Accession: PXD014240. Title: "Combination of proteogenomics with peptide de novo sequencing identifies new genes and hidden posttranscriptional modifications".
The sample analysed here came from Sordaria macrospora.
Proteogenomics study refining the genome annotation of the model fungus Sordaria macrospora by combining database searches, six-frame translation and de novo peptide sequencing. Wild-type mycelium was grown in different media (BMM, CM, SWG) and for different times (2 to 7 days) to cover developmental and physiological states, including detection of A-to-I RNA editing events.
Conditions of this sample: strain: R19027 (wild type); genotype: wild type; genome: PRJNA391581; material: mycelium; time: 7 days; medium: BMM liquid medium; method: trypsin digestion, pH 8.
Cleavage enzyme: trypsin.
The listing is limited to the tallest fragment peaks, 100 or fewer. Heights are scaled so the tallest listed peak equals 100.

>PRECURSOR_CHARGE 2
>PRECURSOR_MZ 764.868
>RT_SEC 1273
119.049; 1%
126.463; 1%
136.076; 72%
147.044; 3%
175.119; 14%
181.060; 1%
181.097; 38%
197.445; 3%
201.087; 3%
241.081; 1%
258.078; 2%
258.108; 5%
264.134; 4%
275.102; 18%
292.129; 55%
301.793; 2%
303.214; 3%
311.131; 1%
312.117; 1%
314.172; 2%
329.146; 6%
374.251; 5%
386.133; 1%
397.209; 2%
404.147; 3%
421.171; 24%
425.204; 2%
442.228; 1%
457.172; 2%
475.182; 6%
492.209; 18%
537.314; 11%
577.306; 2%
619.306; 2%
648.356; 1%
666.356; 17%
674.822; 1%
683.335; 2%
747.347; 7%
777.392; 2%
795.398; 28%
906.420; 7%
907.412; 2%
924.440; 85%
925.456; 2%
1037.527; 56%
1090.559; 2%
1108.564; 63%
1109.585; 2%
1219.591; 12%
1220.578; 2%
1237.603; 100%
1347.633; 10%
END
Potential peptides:
1) YQEAIEEEYAKR | confident
Formula: C67H101N17O24 | Matched intensity: 87% | Protein match: RPEL repeat protein (SMACR_07386, A0A8S8ZGV9) | Location: 106-117 | Protein's organism: Sordaria macrospora | Measured neutral mass: 1527.721 Da
Matched peaks:
175.119 y1
303.214 y2
374.251 y3
537.314 y4
666.356 y5
795.398 y6
924.440 y7
1037.527 y8
1108.564 y9
1237.603 y10
619.306 y10(2+)
683.335 y11(2+)
292.129 b2
421.171 b3
492.209 b4
777.392 y6-18
907.412 y7-17
1090.559 y9-18
1219.591 y10-18
1220.578 y10-17
674.822 y11-17(2+)
275.102 b2-17
404.147 b3-17
475.182 b4-17
264.134 a2
201.087 int. EA
258.108 int. QE
314.172 int. EAI
329.146 int. QEA
442.228 int. QEAI
136.076 imm(Y)